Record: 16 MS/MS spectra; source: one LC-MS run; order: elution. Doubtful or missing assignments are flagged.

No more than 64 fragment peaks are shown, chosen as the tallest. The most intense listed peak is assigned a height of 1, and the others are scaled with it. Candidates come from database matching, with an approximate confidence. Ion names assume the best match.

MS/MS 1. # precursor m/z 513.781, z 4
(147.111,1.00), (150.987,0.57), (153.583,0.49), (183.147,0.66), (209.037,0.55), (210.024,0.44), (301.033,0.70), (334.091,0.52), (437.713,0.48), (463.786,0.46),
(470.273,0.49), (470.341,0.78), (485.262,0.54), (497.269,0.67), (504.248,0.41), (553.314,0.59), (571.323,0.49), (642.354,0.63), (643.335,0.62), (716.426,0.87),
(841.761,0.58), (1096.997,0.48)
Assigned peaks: 147.111 = y1, 470.273 = b4, 553.314 = b5-18, 571.323 = b5, 642.354 = b6
Call: RALETAVTPRPM(ox)SHDLIK via the M+1 peak
Match probability: 0.60
Other contenders: none found

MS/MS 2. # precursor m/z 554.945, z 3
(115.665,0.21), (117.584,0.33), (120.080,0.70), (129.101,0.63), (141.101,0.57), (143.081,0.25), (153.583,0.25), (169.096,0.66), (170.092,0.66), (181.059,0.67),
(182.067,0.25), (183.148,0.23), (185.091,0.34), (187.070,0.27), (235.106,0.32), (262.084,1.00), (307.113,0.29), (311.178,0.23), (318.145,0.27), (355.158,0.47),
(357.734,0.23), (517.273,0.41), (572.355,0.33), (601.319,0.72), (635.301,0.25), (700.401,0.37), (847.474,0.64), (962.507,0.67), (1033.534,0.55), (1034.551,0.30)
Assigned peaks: 120.080 = Imm-F, 129.101 = y1-18, 141.101 = PA-28 internal, 143.081 = AA internal, 169.096 = PA internal, 185.091 = SP internal, 187.070 = AN(deam) internal, 262.084 = b2, 355.158 = PAAN(deam) internal, 517.273 = y9^2, 572.355 = y5, 601.319 = y11^2, 700.401 = y6, 847.474 = y7, 962.507 = y8, 1033.534 = y9
Call: NM(ox)LSPAAN(deam)FQARPTK
Match probability: 0.99
Other contenders: none found
Modified residues: oxidation on M2 and deamidation on N8
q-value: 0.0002
Protein's organism: Nitrospira moscoviensis
Order not fixed by the main ion series: N1-M2, L3-S4, P5-A6, A11-K15

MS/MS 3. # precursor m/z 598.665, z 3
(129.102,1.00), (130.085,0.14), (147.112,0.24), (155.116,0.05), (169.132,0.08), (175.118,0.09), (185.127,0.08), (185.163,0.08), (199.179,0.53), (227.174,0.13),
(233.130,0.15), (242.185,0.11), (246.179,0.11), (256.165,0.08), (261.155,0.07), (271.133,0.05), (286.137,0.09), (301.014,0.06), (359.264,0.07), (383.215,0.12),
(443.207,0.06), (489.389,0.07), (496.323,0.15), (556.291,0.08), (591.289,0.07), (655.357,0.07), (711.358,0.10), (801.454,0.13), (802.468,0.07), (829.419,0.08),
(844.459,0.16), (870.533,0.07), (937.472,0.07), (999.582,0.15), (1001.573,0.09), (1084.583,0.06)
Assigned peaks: 129.102 = y1-18, 130.085 = y1-17, 147.112 = y1, 169.132 = b3-18^2, 199.179 = a2, 227.174 = b2, 246.179 = y2, 359.264 = y3, 496.323 = y4, 711.358 = y13-18^2, 801.454 = y7, 1001.573 = y9
Call: LLKEN(deam)GHTVAAYHLVK
Match probability: 0.90
Other contenders: none found
Modified residues: deamidation on N5
Protein's organism: Nitrospira moscoviensis
Order not fixed by the main ion series: K3-H7, T8-V9, A10-Y12

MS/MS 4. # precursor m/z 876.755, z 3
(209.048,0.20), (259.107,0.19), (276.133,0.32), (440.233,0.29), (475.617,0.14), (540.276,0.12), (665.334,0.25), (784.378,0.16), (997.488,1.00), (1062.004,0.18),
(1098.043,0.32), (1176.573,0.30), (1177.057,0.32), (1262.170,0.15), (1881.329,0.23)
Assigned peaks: 259.107 = b2-17, 276.133 = b2, 440.233 = y4, 997.488 = y19^2, 1062.004 = y20^2, 1176.573 = y23^2
Call: FQSAAEPPSTSLSRPSGIC(cam)VDAHGR via the M+1 peak
Match probability: 0.60
Other contenders: none found

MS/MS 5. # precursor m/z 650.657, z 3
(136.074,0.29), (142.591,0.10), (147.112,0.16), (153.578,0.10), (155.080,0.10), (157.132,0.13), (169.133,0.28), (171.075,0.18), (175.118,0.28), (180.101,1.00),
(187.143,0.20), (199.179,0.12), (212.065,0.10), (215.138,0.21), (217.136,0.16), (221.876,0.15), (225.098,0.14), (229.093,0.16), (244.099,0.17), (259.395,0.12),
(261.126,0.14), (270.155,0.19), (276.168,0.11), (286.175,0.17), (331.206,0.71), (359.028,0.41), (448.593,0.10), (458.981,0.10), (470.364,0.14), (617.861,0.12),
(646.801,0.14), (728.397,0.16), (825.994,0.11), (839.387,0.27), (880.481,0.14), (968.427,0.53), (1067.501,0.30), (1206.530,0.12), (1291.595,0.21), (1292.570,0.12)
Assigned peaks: 136.074 = Imm-Y, 175.118 = y1, 261.126 = b2, 286.175 = TIA internal, 331.206 = y2, 728.397 = b7-18, 839.387 = y6, 968.427 = y7, 1067.501 = y8, 1291.595 = y10
Call: IM(ox)TIAISHVEYETDK(fo)R
Match probability: 0.40
Other contenders: none found

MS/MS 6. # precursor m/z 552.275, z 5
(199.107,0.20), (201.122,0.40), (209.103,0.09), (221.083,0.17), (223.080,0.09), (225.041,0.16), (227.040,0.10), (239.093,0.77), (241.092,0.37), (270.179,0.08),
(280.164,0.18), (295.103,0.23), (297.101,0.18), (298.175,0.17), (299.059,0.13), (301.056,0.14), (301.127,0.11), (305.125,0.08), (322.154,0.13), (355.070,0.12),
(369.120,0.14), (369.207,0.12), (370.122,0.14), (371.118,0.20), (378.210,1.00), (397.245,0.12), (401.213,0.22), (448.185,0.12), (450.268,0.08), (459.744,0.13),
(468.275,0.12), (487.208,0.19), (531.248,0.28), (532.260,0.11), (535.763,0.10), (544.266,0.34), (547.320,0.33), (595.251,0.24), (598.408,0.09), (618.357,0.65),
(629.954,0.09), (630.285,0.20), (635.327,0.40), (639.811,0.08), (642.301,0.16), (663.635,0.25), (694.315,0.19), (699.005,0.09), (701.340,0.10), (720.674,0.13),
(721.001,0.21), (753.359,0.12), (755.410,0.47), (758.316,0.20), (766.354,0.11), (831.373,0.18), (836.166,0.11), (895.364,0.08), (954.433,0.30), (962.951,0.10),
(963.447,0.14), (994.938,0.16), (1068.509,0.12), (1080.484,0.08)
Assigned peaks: 201.122 = b2, 270.179 = a3, 280.164 = b3-18, 298.175 = b3, 448.185 = y7^2, 531.248 = y5-64, 595.251 = y5, 629.954 = y15^3, 630.285 = y15^3 M+1, 663.635 = y16^3, 694.315 = y6-64, 753.359 = y19^3, 758.316 = y6, 831.373 = y7-64, 895.364 = y7, 962.951 = y16-64^2, 963.447 = y16-64^2 M+1, 994.938 = y16^2
Call: LSPTVVAVTNLDREHLDHYGSM(ox)ER via the M+2 peak
Match probability: 0.75
Other contenders: none found

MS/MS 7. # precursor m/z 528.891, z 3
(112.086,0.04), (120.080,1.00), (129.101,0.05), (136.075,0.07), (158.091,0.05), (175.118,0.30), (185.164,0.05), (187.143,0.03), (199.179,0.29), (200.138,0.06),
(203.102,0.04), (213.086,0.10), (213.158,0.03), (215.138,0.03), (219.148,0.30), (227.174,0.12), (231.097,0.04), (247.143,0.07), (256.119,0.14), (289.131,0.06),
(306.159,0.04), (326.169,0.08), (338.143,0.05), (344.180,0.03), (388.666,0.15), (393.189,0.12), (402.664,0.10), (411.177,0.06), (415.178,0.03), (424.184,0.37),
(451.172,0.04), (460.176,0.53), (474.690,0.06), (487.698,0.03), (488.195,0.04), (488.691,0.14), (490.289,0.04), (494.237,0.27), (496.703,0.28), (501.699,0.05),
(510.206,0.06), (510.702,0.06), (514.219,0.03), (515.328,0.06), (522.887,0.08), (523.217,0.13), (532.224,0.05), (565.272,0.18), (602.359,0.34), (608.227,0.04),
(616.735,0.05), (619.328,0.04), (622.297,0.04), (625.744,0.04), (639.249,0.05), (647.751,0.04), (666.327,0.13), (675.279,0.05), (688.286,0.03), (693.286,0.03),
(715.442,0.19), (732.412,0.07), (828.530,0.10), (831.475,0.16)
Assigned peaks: 112.086 = Imm-R-17, 120.080 = Imm-F, 136.075 = Imm-Y, 158.091 = y1-17, 175.118 = y1, 219.148 = a2, 247.143 = b2, 289.131 = y2-17, 306.159 = y2, 393.189 = y3, 494.237 = y4, 522.887 = precursor-18^3, 523.217 = precursor-17^3, 565.272 = y5, 619.328 = b5-18, 666.327 = y6
Call: FVNIYEDTATSMR with a calcium ion in place of two protons (+37.947 Da); the site is not settled
Match probability: 0.90
Other contenders: none found

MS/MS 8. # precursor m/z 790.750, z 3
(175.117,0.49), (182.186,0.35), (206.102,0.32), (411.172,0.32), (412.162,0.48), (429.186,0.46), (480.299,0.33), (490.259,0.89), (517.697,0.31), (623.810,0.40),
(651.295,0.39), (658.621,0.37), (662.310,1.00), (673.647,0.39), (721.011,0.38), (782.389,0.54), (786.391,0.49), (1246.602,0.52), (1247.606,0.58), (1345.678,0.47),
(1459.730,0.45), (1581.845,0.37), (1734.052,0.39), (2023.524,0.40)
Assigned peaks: 175.117 = y1, 411.172 = b3-18, 412.162 = b3-17, 429.186 = b3, 490.259 = y4, 623.810 = y12^2, 662.310 = y6, 782.389 = b7-17, 1246.602 = y12, 1247.606 = y12 M+1, 1345.678 = y13
Call: QYHVGTLILVGADNVKGN(deam)EVSR
Match probability: 0.90
Other contenders: none found
Modified residues: deamidation on N18
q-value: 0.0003
Protein's organism: Nitrospira moscoviensis
Order not fixed by the main ion series: Q1-H3, V4-L9, G11-K16, G17-N18, E19-S21

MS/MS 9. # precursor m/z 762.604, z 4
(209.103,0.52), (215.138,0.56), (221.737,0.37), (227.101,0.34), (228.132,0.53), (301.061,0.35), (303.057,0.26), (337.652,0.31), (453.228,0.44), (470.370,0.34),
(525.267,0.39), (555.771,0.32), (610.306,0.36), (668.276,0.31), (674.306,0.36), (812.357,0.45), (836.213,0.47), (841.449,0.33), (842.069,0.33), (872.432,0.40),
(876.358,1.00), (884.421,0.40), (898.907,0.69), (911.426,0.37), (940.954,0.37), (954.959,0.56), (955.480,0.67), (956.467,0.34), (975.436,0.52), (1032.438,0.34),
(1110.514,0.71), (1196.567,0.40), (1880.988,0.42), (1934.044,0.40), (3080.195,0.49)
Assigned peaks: 337.652 = y5^2, 453.228 = b4, 610.306 = y5-64, 674.306 = y5, 812.357 = y7-64, 876.358 = y7, 911.426 = y8-64, 954.959 = b17^2, 975.436 = y8
Call: AMLHAPEAVVFDREDNLYVSDTM(ox)NHR via the M+1 peak
Match probability: 0.55
Other contenders: none found

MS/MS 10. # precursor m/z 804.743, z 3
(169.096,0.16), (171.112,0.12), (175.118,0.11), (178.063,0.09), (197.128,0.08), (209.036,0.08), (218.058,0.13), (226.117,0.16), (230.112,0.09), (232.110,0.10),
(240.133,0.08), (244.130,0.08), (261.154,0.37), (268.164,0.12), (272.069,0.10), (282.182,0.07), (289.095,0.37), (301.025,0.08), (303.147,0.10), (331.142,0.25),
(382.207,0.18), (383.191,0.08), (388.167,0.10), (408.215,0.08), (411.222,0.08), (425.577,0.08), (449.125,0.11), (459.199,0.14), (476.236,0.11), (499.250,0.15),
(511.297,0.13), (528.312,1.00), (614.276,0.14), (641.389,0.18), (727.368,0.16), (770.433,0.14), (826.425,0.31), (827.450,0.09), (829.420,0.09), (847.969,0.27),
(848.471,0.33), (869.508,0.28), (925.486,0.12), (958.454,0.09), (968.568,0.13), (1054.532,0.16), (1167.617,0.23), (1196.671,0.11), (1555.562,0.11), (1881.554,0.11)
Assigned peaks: 169.096 = PA internal, 171.112 = b2, 197.128 = VP internal, 218.058 = GC(cam) internal, 244.130 = y2-17, 261.154 = y2, 268.164 = PAV internal, 282.182 = IPA internal, 289.095 = C(cam)Q internal, 303.147 = a3, 331.142 = b3, 382.207 = PAVN internal, 411.222 = EIPA internal, 449.125 = C(cam)QC(cam) internal, 459.199 = b4, 499.250 = PN(deam)GTK internal, 511.297 = y5-17, 528.312 = y5, 614.276 = PN(deam)GTKD internal, 641.389 = y6, 770.433 = y7, 847.969 = y16^2, 848.471 = y16^2 M+1, 869.508 = y8, 968.568 = y9, 1196.671 = y11
Call: LGC(cam)QC(cam)VPN(deam)GTKDIVVEIPAVNK
Match probability: 0.90
Other contenders: none found
Modified residues: carbamidomethylation on C3, carbamidomethylation on C5 and deamidation on N8
Protein's organism: Nitrospira moscoviensis
Order not fixed by the main ion series: L1-G2, C5-V6, P7-K11, D12-I13, P18-V20, N21-K22

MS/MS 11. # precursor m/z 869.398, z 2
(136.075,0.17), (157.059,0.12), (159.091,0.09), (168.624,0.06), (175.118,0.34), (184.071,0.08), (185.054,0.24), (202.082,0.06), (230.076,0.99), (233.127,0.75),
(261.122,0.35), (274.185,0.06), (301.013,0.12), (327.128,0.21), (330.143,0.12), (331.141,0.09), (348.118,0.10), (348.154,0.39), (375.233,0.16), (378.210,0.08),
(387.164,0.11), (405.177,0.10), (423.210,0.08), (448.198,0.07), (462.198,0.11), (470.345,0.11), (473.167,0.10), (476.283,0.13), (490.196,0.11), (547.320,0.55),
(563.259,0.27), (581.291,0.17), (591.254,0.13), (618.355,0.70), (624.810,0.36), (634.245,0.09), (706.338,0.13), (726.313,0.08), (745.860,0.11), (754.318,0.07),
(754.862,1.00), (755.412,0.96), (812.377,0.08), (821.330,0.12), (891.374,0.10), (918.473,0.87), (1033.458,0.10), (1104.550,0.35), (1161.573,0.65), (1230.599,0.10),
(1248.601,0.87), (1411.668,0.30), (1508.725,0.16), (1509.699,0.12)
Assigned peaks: 136.075 = Imm-Y, 159.091 = Imm-W, 175.118 = y1, 202.082 = a2, 230.076 = b2, 233.127 = PY-28 internal, 261.122 = PY internal, 274.185 = y2, 327.128 = b3, 330.143 = PYS-18 internal, 331.141 = SGW internal, 348.154 = PYS internal, 375.233 = y3, 378.210 = y7^2, 405.177 = PYSG internal, 462.198 = a4, 473.167 = b4-17, 476.283 = y4, 490.196 = b4, 547.320 = y5, 581.291 = y10^2, 591.254 = PYSGW internal, 618.355 = y6, 624.810 = y11^2, 634.245 = b6, 706.338 = y12^2, 745.860 = y13-18^2, 754.318 = PYSGWY internal, 754.862 = y13^2, 755.412 = y7, 812.377 = y14^2, 918.473 = y8, 1104.550 = y9, 1161.573 = y10, 1230.599 = y11-18, 1248.601 = y11, 1411.668 = y12, 1508.725 = y13
Call: NN(deam)PYSGWYHAATTVR
Match probability: 0.90
Other contenders: N(deam)NPYSGWYHAATTVR, probability 0.10
Modified residues: deamidation on N2
Protein's organism: Nitrospira moscoviensis
Order not fixed by the main ion series: none

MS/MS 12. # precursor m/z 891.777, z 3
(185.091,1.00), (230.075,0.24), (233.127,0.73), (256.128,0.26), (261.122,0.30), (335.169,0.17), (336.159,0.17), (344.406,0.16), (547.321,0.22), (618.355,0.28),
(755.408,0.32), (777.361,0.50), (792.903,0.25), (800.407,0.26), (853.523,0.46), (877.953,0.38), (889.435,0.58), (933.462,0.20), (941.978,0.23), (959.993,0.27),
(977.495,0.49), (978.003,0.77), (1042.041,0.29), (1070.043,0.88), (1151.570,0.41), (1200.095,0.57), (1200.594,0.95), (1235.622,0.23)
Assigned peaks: 185.091 = b2-18, 233.127 = PY-28 internal, 256.128 = b3-18, 261.122 = PY internal, 792.903 = y13^2, 877.953 = y15^2, 889.435 = y7, 933.462 = y16-17^2, 941.978 = y16^2, 977.495 = y17^2, 978.003 = y17^2 M+1, 1070.043 = y19^2, 1151.570 = y20^2, 1200.095 = y21^2, 1200.594 = y10, 1235.622 = y22^2
Call: TTAPYGQAQGIVREPVDC(cam)APC(cam)LLR via the M+1 peak
Match probability: 0.90
Other contenders: none found
Modified residues: carbamidomethylation on C18 and carbamidomethylation on C21
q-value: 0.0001
Protein's organism: Nitrospira moscoviensis
Order not fixed by the main ion series: G6-Q7, G10-I11, V12-E14, P15-D17, C18-R24

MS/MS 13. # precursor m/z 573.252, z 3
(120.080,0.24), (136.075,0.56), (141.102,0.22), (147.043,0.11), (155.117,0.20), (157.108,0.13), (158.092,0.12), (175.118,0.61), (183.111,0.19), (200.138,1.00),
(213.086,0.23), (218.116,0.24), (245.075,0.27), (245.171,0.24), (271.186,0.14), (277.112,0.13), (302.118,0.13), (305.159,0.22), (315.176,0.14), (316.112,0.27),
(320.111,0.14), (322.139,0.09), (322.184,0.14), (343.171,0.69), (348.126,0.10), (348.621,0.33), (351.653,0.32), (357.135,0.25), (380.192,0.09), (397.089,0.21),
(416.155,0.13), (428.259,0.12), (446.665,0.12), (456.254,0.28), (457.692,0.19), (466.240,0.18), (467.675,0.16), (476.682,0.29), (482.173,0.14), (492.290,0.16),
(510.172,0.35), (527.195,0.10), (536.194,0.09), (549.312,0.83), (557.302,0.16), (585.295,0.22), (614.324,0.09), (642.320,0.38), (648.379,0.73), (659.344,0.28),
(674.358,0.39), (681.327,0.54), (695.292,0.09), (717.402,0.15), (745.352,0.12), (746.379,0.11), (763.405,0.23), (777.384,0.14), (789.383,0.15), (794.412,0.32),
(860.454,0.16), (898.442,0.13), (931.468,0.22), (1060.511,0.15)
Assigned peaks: none made
Call: unidentified

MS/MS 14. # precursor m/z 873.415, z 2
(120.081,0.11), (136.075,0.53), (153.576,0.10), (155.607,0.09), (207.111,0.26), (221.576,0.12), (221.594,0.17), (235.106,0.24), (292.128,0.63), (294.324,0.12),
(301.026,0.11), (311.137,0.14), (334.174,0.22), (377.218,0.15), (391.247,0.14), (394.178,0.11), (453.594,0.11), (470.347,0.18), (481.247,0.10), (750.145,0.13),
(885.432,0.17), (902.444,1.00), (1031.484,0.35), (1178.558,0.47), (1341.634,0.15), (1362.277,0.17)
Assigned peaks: 120.081 = Imm-F, 136.075 = Imm-Y, 207.111 = a2, 235.106 = b2, 292.128 = b3, 311.137 = YF internal, 334.174 = YGL internal, 885.432 = y7-17, 902.444 = y7, 1031.484 = y8, 1178.558 = y9, 1341.634 = y10
Call: AYGLYFEPLNC(cam)SK(fo)R
Match probability: 0.40
Other contenders: none found

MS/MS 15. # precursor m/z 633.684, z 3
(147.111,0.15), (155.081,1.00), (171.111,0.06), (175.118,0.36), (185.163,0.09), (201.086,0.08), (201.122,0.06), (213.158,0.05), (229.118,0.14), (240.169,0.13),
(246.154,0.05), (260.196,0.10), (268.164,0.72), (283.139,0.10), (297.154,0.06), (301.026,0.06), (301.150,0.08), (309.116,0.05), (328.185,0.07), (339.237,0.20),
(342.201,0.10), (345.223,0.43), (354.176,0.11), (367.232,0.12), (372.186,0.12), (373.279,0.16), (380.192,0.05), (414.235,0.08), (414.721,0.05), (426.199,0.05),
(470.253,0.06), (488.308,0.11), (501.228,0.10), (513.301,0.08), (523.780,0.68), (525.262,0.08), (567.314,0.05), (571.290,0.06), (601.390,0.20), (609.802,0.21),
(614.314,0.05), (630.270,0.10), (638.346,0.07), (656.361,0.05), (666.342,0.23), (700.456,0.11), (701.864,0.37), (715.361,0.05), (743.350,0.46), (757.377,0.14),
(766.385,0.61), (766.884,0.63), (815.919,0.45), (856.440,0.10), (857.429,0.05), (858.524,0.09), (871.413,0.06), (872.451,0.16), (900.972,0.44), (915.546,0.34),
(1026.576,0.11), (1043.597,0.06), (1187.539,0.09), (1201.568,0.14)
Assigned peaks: 147.111 = y1, 201.122 = a2, 229.118 = b2, 260.196 = y2, 301.150 = N(deam)GK internal, 328.185 = VLD internal, 342.201 = LDL internal, 372.186 = b7^2, 373.279 = y3, 414.235 = b4, 488.308 = y4, 513.301 = y10-18^2, 601.390 = y5, 614.314 = b6, 700.456 = y6, 715.361 = a7, 743.350 = b7, 856.440 = b8, 858.524 = y8, 915.546 = y9, 1026.576 = y10-17, 1043.597 = y10
Call: IN(deam)GKAEEIQGGTVLDLLK
Match probability: 0.98
Other contenders: none found
Modified residues: deamidation on N2
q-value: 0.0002
Protein's organism: Nitrospira moscoviensis
Order not fixed by the main ion series: I1-N2, G3-K4, A5-E6, G11-T12

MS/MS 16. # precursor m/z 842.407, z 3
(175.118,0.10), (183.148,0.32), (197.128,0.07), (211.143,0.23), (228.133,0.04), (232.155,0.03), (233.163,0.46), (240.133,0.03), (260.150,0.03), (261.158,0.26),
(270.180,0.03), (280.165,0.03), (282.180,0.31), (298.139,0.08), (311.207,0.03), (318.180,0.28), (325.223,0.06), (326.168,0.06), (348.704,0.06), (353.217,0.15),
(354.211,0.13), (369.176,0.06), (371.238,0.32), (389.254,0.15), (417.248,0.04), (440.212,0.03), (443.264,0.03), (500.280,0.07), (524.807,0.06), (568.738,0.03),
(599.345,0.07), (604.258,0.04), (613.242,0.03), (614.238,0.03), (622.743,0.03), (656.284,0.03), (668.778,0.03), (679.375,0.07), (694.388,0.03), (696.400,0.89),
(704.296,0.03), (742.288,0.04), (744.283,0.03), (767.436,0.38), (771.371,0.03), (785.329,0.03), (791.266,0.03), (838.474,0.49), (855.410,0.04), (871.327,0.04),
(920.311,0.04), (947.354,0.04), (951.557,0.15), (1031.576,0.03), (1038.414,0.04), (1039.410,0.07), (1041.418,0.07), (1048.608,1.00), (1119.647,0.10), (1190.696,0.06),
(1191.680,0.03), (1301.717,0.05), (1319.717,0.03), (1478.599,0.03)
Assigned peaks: 175.118 = y1, 183.148 = PL-28 internal, 197.128 = PV internal, 211.143 = PL internal, 228.133 = GVA internal, 233.163 = a2, 240.133 = APA internal, 261.158 = b2, 270.180 = LGV internal, 282.180 = APL internal, 298.139 = EPA internal, 318.180 = b3, 326.168 = PVE internal, 348.704 = y6^2, 353.217 = AAPL internal, 354.211 = y3-17, 369.176 = APAE internal, 371.238 = y3, 389.254 = a4, 417.248 = b4, 440.212 = PAEAA internal, 500.280 = y4, 524.807 = y10^2, 599.345 = y5, 679.375 = y6-17, 696.400 = y6, 767.436 = y7, 838.474 = y8, 951.557 = y9, 1031.576 = y10-17, 1038.414 = b10, 1048.608 = y10, 1119.647 = y11, 1301.717 = y13-18, 1319.717 = y13
Call: FLGVAAEEPAPAEAAPLAAPVEPVR + an iron(III) ion in place of three protons (+52.911 Da) (site open)
Match probability: 0.90
Other contenders: none found
Protein's organism: Nitrospira moscoviensis

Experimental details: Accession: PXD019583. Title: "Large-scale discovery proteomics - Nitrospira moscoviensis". The biological material was derived from Nitrospira moscoviensis. Proteins were digested with trypsin. Data acquired on Q Exactive.